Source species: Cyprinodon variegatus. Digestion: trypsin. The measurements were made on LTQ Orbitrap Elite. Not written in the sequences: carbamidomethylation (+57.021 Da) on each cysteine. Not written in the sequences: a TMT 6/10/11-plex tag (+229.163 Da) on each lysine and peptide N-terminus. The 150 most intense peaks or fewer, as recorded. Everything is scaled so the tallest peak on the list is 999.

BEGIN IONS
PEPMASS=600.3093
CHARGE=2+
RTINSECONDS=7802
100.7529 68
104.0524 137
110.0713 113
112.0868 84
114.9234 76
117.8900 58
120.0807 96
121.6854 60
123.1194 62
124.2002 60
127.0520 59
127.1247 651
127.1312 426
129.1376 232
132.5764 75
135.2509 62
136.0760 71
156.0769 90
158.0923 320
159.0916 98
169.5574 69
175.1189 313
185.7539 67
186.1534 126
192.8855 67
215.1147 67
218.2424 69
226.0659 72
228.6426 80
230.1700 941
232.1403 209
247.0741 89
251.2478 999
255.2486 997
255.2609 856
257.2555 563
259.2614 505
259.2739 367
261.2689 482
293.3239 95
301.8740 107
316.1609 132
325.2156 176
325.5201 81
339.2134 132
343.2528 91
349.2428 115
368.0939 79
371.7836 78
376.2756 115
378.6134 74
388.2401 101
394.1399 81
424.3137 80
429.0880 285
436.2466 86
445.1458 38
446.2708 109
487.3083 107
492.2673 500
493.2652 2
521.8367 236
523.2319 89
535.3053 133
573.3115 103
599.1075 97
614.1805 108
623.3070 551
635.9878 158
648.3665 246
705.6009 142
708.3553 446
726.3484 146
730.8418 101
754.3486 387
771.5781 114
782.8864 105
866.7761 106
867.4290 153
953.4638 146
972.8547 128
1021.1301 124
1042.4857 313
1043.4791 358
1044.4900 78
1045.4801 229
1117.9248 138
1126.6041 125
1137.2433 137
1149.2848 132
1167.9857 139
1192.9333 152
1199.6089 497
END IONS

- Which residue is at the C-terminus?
  R, arginine.

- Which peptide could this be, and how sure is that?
  FDMMLTGR
Confidence: 99%
Lower-ranked matches: none close

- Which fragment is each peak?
  104.0524 = imm(M), 112.0868 = imm(R-NH3), 120.0807 = imm(F), 127.1247 = reporter, 127.1312 = reporter, 129.1376 = reporter, 158.0923 = y1-NH3, 175.1189 = y1, 215.1147 = y2-NH3, 230.1700 = cleaved tag, 232.1403 = y2, 316.1609 = y3-NH3, 349.2428 = a1, 446.2708 = y4, 492.2673 = b2, 623.3070 = b3, 708.3553 = y6, 726.3484 = a4, 754.3486 = b4, 867.4290 = b5, 1199.6089 = precursor